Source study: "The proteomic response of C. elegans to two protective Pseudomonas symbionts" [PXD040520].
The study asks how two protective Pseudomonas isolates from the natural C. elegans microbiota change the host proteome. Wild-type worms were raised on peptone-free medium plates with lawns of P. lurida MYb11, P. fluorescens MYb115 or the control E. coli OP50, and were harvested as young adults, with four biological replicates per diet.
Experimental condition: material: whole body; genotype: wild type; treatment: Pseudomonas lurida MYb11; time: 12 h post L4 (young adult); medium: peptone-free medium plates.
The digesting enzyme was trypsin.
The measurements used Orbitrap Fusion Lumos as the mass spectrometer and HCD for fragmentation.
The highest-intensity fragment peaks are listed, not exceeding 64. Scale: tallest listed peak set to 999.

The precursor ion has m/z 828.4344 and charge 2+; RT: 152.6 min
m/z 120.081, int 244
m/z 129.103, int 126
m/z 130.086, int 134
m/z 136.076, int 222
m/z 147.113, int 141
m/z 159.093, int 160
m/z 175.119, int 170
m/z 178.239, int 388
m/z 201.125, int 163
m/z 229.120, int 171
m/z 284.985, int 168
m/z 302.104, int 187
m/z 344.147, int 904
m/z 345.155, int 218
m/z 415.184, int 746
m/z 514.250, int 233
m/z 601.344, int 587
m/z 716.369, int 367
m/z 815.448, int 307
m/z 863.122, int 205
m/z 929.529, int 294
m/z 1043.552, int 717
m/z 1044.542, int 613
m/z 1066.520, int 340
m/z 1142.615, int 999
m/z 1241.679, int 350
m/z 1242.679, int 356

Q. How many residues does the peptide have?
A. 15 residues.

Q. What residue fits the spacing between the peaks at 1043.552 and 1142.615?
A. Between the peaks lies a gap of 99.063, matching valine (V), for which the residue mass is 99.068.

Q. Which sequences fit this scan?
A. DDLAVVDLVDIAQNR
Estimated confidence: 98%

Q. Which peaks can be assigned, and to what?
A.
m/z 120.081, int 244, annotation none
m/z 129.103, int 126, annotation none
m/z 130.086, int 134, annotation none
m/z 136.076, int 222, annotation none
m/z 147.113, int 141, annotation none
m/z 159.093, int 160, annotation none
m/z 175.119, int 170, annotation y1
m/z 178.239, int 388, annotation none
m/z 201.125, int 163, annotation int. DL-CO
m/z 229.120, int 171, annotation int. DL
m/z 284.985, int 168, annotation none
m/z 302.104, int 187, annotation none
m/z 344.147, int 904, annotation b3
m/z 345.155, int 218, annotation none
m/z 415.184, int 746, annotation b4
m/z 514.250, int 233, annotation b5
m/z 601.344, int 587, annotation y5
m/z 716.369, int 367, annotation y6
m/z 815.448, int 307, annotation y7
m/z 863.122, int 205, annotation none
m/z 929.529, int 294, annotation none
m/z 1043.552, int 717, annotation y9
m/z 1044.542, int 613, annotation none
m/z 1066.520, int 340, annotation none
m/z 1142.615, int 999, annotation y10
m/z 1241.679, int 350, annotation y11
m/z 1242.679, int 356, annotation y11 isotope

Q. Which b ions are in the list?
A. b3, b4 and b5.